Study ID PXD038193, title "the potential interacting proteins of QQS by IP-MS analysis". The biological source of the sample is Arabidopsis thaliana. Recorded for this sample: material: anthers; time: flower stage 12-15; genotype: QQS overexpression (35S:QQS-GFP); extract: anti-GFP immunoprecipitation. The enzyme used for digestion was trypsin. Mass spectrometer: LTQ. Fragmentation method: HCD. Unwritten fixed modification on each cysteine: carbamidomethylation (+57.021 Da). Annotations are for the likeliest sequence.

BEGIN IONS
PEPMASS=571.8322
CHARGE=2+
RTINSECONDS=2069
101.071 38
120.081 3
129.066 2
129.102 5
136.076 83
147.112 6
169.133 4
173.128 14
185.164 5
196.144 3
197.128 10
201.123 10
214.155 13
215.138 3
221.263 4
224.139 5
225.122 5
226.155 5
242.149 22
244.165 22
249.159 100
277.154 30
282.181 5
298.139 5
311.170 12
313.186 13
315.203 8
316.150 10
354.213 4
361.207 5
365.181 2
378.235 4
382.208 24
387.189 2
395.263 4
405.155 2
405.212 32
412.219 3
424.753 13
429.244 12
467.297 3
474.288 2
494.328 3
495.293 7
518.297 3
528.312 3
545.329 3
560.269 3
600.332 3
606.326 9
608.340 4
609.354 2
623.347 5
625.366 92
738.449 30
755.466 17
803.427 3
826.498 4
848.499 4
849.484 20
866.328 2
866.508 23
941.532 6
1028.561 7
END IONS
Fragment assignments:
y1 +K: 147.112
y2 +P: 244.165
y3 +A: 315.203
y4 +N: 429.244
y5 +V: 528.312
y6 +P: 625.366
y6²⁺: 313.186
y7 +L: 738.449
y8 +Q: 866.508
b2 +YL: 277.154
b3 +Q: 405.212
b4 +L: 518.297
y1-H2O: 129.102
y2-H2O: 226.155
y4-NH3: 412.219
y6-NH3: 608.340
y8-NH3: 849.484
a2: 249.159
PV-CO internal: 169.133
PV internal: 197.128
LQ-CO internal: 214.155
LQ internal: 242.149
PVN internal: 311.170
PVNA internal: 382.208
imm. Q: 101.071
imm. Y: 136.076
Call: YLQLPVNAPK
Estimated confidence: firm, 99%
Molecular formula: C54H87N13O14
Calculated mass: 1141.6495 Da
Matched intensity: 76%
Bond coverage: 8 of 9
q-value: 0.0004
Residues the ladder does not order: Y1-L2